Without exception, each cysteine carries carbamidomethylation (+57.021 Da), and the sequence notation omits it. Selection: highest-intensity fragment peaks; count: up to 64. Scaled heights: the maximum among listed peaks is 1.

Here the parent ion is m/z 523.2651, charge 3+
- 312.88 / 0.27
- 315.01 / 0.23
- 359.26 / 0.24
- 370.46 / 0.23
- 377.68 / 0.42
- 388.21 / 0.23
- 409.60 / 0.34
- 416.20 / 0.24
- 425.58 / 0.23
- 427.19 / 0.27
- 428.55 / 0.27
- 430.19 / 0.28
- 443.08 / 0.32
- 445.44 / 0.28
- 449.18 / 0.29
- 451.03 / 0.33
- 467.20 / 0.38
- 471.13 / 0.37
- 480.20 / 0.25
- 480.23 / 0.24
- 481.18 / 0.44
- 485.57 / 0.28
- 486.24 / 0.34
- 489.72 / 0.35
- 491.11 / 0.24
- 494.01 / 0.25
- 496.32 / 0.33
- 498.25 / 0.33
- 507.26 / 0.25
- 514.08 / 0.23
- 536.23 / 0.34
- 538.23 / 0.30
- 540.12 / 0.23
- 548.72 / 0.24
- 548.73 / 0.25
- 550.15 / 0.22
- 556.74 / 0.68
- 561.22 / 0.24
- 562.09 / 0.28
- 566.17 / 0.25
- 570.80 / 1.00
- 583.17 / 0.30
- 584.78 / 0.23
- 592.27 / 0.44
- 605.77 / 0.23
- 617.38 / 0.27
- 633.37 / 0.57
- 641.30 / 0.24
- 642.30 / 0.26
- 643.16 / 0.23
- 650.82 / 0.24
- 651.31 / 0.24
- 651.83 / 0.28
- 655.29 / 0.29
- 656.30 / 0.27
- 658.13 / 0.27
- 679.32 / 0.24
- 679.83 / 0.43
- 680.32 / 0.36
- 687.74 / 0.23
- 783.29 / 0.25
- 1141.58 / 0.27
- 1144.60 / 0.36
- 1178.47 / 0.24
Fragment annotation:
359.26 y3 +IVK
496.32 y4 +H
633.37 y5 +H
570.80 y9++
650.82 y10++ +C
679.32 y11++ +G
485.57 y12+++ +P
642.30 y10-NH3++
Match: LPGCPCLHHHIVK (70%)
Precursor neutral mass: 1566.773 Da

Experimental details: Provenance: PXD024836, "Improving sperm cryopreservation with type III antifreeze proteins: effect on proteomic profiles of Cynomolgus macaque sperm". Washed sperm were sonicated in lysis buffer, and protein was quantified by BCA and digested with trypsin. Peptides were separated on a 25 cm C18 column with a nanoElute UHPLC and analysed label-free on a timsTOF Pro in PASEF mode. Conditions of this sample: organism: Macaca fascicularis; material: sperm. Digestion: trypsin. Instrument = timsTOF Pro.